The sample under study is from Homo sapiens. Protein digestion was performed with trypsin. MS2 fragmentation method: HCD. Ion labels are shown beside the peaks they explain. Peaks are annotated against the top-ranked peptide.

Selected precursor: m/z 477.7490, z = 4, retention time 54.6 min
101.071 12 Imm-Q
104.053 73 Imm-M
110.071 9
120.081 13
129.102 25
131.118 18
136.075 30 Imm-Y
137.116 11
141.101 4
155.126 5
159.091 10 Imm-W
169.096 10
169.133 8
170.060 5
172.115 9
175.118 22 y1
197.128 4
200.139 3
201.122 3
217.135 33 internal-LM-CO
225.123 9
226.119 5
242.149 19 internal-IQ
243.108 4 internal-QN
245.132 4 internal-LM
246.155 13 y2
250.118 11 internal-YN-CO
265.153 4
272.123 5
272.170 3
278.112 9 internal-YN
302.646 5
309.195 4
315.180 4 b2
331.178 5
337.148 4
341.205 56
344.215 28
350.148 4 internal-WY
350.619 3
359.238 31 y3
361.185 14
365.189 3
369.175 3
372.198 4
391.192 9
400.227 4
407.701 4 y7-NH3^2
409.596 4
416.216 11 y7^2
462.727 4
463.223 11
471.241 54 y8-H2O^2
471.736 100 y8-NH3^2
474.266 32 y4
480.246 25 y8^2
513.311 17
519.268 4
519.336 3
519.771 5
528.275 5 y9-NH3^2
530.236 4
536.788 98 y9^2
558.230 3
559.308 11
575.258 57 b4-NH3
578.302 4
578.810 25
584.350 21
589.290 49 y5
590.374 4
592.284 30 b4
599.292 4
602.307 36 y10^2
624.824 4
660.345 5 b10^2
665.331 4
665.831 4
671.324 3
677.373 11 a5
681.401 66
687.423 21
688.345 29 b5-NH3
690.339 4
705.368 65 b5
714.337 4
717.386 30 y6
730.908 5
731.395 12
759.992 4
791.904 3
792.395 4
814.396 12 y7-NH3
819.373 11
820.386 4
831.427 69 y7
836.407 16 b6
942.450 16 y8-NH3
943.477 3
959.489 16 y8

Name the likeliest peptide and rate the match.
KWYNLMIQNKDDLAR
Chance of being right: 99%

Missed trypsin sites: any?
2 (after K1 and K10).